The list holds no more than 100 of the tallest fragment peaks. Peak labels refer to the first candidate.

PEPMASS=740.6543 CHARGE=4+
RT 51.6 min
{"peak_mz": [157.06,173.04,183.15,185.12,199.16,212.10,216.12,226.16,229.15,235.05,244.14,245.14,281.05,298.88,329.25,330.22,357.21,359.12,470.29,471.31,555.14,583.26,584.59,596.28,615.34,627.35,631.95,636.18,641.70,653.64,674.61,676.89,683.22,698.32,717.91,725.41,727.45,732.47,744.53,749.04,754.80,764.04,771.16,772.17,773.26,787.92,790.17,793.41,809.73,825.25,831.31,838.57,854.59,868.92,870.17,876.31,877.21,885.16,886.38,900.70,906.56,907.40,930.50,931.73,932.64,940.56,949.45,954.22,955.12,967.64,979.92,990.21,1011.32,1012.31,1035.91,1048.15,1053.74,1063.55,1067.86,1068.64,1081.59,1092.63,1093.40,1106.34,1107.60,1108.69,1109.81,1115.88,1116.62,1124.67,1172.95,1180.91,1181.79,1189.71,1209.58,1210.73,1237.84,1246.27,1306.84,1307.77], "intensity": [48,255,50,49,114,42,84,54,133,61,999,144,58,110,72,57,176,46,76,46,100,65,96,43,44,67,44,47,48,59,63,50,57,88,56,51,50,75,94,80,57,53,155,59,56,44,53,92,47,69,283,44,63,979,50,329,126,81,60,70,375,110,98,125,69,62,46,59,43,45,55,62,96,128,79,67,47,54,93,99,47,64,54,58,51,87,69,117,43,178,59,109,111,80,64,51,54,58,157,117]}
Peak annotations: 698.32 y_6, 1108.69 y_10, 555.14 y_10 2+, 1306.84 y_12 +PT, 771.16 y_14 2+ +PH, 1115.88 y_20 2+, 173.04 b_2 +DG, 1081.59 b_10, 1209.58 b_11 +Q, 1063.55 b_10-H2O, 216.12 a_3, 244.14 y_2 or b_3, 357.21 y_3 or b_4, 584.59 y_16 3+ or b_16 3+, 868.92 y_23 3+ or b_24 3+, 876.31 y_16 2+ or b_16 2+, 906.56 y_24 3+ or b_25 3+, 1109.81 y_10 isotope, 1210.73 b_11 isotope, 1307.77 y_12 isotope
First choice: DGAILLM[+15.9949]HDVQPLPHPTPEALDIIIPK (prob. 0.98)
Formula: C135H219N33O39S | Monoisotopic mass: 2958.5889 Da | Error: -0.3 ppm | Intensity explained: 43% | Bond coverage: 8 of 26 | Protein match: cellulase (Ccel_0286, B8I593)

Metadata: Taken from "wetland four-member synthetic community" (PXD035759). Recorded for this sample: organism: Ruminiclostridium cellulolyticum + Desulfovibrio vulgaris + Methanospirillum hungatei + Methanosaeta concilii; strain: H10 + Hildenborough + JF-1 + GP6; material: cells (quad-culture cell pellet); medium: modified VM medium with 10 g/L cellulose. The protease here was trypsin. How were the spectra acquired? On LTQ Orbitrap Elite, using HCD. Fragment tolerance: 0.5 m/z.